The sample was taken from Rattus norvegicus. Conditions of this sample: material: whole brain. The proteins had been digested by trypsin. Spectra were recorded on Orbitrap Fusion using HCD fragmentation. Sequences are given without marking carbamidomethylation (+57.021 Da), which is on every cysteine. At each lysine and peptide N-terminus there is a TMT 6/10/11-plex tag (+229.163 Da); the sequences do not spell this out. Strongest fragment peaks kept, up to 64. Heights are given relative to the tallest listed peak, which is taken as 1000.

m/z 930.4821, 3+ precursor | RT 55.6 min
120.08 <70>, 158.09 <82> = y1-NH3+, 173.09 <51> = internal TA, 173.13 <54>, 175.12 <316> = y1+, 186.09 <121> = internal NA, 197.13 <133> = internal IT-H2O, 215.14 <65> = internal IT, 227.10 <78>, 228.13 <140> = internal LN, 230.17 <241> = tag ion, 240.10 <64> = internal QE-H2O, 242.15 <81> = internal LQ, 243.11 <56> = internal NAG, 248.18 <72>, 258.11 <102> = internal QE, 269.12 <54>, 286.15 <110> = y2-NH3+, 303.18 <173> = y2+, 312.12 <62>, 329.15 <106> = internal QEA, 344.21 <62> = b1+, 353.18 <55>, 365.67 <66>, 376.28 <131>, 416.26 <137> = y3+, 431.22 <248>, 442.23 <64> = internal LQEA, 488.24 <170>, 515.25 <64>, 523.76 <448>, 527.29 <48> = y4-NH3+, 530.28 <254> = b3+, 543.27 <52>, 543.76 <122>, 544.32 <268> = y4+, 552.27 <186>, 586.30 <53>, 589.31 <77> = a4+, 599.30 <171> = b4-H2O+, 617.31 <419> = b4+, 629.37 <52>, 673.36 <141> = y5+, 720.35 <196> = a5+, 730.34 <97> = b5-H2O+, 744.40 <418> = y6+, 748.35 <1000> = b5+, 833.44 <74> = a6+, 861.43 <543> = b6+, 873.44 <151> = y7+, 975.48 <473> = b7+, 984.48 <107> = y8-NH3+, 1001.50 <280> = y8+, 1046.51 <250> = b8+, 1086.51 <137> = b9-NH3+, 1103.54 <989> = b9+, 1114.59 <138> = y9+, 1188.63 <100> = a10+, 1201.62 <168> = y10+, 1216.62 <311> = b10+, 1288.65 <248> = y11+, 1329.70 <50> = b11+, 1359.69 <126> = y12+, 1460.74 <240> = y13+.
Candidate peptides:
1. NGESMLNAGLITASSLQEAEQLQR: very strong, 99%
Mods: only the fixed ones
Formula: C113[13C]4H198N33[15N]O42S
Theoretical neutral mass: 2788.4228 Da
Matched intensity: 82%
Cleavages seen: 22 of 23
Protein match: Triple functional domain protein (Trio, F1M0Z1)
Location: 925-948
Protein's organism: Rattus norvegicus
Precursor neutral mass: 2788.424 Da
Order not shown by the fragments: G2-E3